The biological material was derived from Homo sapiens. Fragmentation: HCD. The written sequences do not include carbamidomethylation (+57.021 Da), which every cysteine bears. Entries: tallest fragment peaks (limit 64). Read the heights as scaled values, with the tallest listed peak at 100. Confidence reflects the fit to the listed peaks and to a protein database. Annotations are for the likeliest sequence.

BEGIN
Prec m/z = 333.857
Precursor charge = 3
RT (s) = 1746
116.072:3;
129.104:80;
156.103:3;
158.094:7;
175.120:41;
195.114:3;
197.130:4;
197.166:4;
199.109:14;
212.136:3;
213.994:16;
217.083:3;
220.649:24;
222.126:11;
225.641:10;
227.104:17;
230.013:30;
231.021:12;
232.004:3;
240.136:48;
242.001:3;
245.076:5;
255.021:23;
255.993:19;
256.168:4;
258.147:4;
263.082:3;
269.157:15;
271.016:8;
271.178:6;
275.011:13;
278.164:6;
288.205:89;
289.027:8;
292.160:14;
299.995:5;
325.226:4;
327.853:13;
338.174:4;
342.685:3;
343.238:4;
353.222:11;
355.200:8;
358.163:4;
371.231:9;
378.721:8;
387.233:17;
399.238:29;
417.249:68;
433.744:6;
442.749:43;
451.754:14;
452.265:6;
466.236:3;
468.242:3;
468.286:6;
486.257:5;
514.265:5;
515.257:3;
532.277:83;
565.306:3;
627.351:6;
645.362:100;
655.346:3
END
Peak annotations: 175.120 y(1) +R, 288.205 y(2) +I, 417.249 y(3) +Q[+0.9840], 532.277 y(4) +D, 645.362 y(5) +L, 387.233 y(6) 2+ +K, 451.754 y(7) 2+ +E, 227.104 b(2) +PE, 355.200 b(3) +K, 468.286 b(4) +L, 292.160 b(5) 2+ +D, 158.094 y(1)-NH3, 271.178 y(2)-NH3, 399.238 y(3)-H2O, 514.265 y(4)-H2O, 627.351 y(5)-H2O, 378.721 y(6)-NH3 2+, 442.749 y(7)-H2O 2+, 338.174 b(3)-NH3, 225.641 b(4)-H2O 2+, 565.306 b(5)-H2O, 199.109 a(2), 327.853 parent-H2O 3+, 240.136 internal EK-H2O, 258.147 internal EK, 353.222 internal EKL-H2O, 358.163 internal LDQ[+0.9840], 371.231 internal EKL, 486.257 internal EKLD
Rank 1: PEKLDQ[+0.9840]IR (0.99)
Modifications: deamidation on Q6
Formula: C43H74N12O15
Calculated monoisotopic mass: 998.5397 Da
Backbone bonds with an ion: 7 of 7
Protein: T-complex protein 1 subunit alpha (TCP1, P17987)
Organism: Homo sapiens
Measured neutral mass: 998.549 Da